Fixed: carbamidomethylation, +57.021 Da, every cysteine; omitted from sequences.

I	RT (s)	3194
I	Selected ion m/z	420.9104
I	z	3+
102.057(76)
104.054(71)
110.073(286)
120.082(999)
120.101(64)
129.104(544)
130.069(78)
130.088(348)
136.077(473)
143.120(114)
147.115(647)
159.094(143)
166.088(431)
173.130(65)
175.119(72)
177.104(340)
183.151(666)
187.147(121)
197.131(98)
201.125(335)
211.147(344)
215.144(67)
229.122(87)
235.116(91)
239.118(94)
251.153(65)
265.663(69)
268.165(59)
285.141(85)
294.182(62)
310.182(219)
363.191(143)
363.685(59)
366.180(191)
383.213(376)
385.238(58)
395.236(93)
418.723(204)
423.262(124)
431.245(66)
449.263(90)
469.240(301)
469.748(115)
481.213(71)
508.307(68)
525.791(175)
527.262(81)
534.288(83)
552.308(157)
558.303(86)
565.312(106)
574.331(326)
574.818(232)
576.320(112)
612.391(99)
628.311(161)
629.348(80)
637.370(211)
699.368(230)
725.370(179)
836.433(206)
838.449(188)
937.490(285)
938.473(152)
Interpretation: LPLTHFELYK (confidence 99%)
Error: +14.2 ppm
Share of listed intensity explained: 60%
Cleavage: one end was not made by the enzyme
Fragment assignments:
- immonium E, 102.057
- immonium H, 110.073
- immonium F, 120.082
- y1-H2O, 129.104
- y1-NH3, 130.088
- immonium Y, 136.077
- y1, 147.115
- a2, 183.151
- b2, 211.147
- internal TH, 239.118
- y2, 310.182
- y9+++, 383.213
- y6++, 418.723
- y3, 423.262
- y7++, 469.240
- y8++, 525.791
- internal HFEL, 527.262
- y4-H2O, 534.288
- y4, 552.308
- y9-H2O++, 565.312
- y5, 699.368
- internal PLTHFE, 725.370
- y6, 836.433
- b7, 838.449
- y7, 937.490

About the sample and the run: Taxon: Homo sapiens. The sample: strain: HK-2; material: cells; treatment: sodium oxalate. Peptides were produced with trypsin as the protease. Run on Q Exactive, fragmented with HCD.